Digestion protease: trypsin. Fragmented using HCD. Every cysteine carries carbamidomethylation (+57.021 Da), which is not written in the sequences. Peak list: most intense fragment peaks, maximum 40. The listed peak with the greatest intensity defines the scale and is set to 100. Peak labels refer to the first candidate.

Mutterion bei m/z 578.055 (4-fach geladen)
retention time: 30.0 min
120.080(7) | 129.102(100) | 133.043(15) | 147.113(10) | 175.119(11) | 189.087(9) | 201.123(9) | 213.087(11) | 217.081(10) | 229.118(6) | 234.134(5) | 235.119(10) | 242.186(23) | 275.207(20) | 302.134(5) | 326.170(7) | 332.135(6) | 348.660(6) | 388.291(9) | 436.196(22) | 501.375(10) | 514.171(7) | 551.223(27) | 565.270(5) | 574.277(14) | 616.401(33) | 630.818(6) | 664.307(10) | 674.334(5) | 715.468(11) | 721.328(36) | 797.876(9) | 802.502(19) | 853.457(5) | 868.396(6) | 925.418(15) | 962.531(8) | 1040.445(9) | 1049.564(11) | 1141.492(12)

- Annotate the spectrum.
  147.113 (y1), 275.207 (y2), 388.291 (y3), 501.375 (y4), 616.401 (y5), 715.468 (y6), 802.502 (y7), 962.531 (y8), 1049.564 (y9), 242.186 (b2), 574.277 (b10 2+), 630.818 (b11 2+), 674.334 (b12 2+), 565.270 (b15 3+), 129.102 (y1-H2O), 302.134 (internal SVD), 133.043 (immonium C(cam))

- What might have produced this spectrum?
  LKSEEEKSSELSCSVDLLKK 0.99
Likely also present: HPDLKTDGFGIDTCR [z=3] - 175.119 (y1), 235.119 (b2), 436.196 (y3), 551.223 (y4), 664.307 (y5), 721.328 (y6), 868.396 (y7), 925.418 (y8), 1040.445 (y9), 1141.492 (y10)